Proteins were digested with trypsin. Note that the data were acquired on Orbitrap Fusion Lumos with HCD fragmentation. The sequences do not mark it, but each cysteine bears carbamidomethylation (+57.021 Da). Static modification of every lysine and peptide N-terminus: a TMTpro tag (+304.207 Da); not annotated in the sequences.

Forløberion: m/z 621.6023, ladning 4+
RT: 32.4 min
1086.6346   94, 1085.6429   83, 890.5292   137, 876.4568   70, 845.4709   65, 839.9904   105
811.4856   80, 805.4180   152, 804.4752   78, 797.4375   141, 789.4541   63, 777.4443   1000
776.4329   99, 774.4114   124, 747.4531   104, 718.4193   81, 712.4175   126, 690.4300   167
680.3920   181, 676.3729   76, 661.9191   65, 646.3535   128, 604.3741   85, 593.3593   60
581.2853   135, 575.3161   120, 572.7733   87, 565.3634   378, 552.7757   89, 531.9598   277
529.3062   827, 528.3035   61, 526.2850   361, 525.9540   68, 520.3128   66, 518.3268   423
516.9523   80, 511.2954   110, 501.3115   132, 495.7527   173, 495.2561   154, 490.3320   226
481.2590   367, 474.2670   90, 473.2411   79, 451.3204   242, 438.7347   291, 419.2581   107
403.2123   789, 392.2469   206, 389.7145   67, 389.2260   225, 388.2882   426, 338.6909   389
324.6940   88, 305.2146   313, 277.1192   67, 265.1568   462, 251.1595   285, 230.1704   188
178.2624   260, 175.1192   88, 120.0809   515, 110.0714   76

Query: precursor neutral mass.
2482.380 Da; that is (m/z − 1.00728) times 4.

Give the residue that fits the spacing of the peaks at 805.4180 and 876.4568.
That is a gap of 71.0388, so it matches alanine (A) (residue mass 71.0371).

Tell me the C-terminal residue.
K, that is, lysine.

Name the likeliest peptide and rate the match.
SHFEANNGKLPDNK (prob. 99%)

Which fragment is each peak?
H immonium 110.0714 | F immonium 120.0809 | b2^2+ 265.1568 | int. FE 277.1192 | cleaved tag 305.2146 | b3^2+ 338.6909 | y4^2+ 389.2260 | b1 392.2469 | b4^2+ 403.2123 | b5^2+ 438.7347 | y1 451.3204 | int. GK 490.3320 | b6^2+ 495.7527 | a2 501.3115 | b2-H2O 511.2954 | b2 529.3062 | b9^3+ 531.9598 | b7^2+ 552.7757 | y2 565.3634 | b8-NH3^2+ 572.7733 | b8^2+ 581.2853 | int. NGK 604.3741 | y6^2+ 661.9191 | b3 676.3729 | y3 680.3920 | y7^2+ 690.4300 | int. NNGK 718.4193 | y8^2+ 747.4531 | y4 777.4443 | b9^2+ 797.4375 | y9^2+ 804.4752 | b4 805.4180 | y10^2+ 839.9904 | b10-NH3^2+ 845.4709 | b5 876.4568 | y5 890.5292

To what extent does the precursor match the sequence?
Error +2.0 ppm vs. calculated m/z 621.6010.